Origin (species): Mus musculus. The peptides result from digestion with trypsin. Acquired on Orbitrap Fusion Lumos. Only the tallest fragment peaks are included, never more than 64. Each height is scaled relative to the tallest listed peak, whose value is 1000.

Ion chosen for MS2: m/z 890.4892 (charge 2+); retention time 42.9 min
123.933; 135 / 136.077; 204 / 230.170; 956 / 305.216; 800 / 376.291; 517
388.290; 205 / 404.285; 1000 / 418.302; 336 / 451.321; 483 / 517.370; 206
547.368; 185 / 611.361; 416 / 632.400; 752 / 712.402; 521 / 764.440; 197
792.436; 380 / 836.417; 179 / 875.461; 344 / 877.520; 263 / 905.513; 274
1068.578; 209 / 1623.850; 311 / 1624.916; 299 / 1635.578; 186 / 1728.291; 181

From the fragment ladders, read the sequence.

The 2+ precursor at m/z 890.4892 corresponds to a neutral mass of 1778.964 Da.

The y-ion series, read from the C-terminus, with a start of 19.018 (water plus a proton):
y1 451.321: +432.303 = K(+304.21)
y2 611.361: +160.040 = C(+57.02)
y3 712.402: +101.041 = T
y4 875.461: +163.059 = Y
Interval from the last y ion to the full peptide (MH+): 904.51 = residues not identified by this step

Reading from the N-terminal end, the b series starts at a proton (1.007):
b1 404.285: +403.278 = V with the terminal +304.21
b2 517.370: +113.085 = L/I
b3 632.400: +115.030 = D
b4 792.436: +160.036 = C(+57.02)
b5 905.513: +113.077 = L/I
b6 1068.578: +163.065 = Y
The gap from the last b ion to the whole peptide (MH+, less water) is 693.38, which corresponds to residues not identified by this step

Matched peptide: (tmtpro)-VIDC(cam)LYTC(cam)K(tmtpro). Calculated mass: 1778.956 Da. Note that the steps do not separate L from I.

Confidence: high
Ions assigned: 136.08 [Imm-Y] | 305.22 [whole tag] | 376.29 [a1] | 404.29 [b1] | 451.32 [y1] | 517.37 [b2] | 611.36 [y2] | 632.40 [b3] | 712.40 [y3] | 792.44 [b4] | 875.46 [y4] | 877.52 [a5] | 905.51 [b5] | 1068.58 [b6]